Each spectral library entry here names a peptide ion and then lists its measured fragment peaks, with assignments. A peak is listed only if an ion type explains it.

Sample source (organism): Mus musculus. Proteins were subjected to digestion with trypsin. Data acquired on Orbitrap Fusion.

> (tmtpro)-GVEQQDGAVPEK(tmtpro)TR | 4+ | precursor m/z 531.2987
244.093 = 11% int QD
305.214 = 17% whole tag
354.739 = 15% y3^2
362.237 = 79% b1
433.311 = 31% a2
461.306 = 100% b2
467.787 = 49% y5^2
517.322 = 15% y6^2
562.353 = 17% a3
581.351 = 33% y8^2
590.349 = 65% b3
629.859 = 12% y9-H2O^2
638.866 = 30% y9^2
718.407 = 13% b4
934.567 = 25% y5
Confidence: 99%